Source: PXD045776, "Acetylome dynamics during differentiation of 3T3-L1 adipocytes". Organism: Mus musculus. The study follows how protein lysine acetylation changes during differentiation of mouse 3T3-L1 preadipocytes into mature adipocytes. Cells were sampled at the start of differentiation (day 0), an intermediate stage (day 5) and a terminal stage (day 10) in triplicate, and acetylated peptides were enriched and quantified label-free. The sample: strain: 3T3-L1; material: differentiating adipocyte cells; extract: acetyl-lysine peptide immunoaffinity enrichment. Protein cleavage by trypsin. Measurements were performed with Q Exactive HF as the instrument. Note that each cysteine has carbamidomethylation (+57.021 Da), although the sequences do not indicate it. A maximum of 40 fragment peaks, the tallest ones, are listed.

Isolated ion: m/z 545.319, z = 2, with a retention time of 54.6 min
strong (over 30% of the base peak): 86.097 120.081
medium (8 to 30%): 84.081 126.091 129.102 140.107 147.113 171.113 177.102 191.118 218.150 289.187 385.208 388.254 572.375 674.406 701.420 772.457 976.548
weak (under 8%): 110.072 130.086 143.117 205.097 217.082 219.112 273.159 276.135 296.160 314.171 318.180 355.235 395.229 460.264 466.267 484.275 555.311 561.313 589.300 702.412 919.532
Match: IGFAEK[Propionyl]VAAK (fairly high)
Modified residues: propionylation on K6; Calculated mass: 1088.6230 Da; Intensity explained: 87%; Backbone bonds with an ion: 9 of 9; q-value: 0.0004
Peak assignments: y1 = 147.113; y2 = 218.150; y3 = 289.187; y4 = 388.254; y5 = 572.375; y6 = 701.420; y7 = 772.457; y8 = 919.532; y8 2+ = 460.264; y9 = 976.548; b2 = 171.113; b3 = 318.180; y1-H2O = 129.102; y1-NH3 = 130.086; a2 = 143.117; int GF-CO = 177.102; int FA-CO = 191.118; int GF = 205.097; int FA = 219.112; int GFA = 276.135; int EK[Propionyl]-H2O = 296.160; int EK[Propionyl] = 314.171; int K[Propionyl]VA = 355.235; int AEK[Propionyl] = 385.208; int AEK[Propionyl]V = 484.275; imm K-NH3 = 84.081; imm L/I = 86.097; imm F = 120.081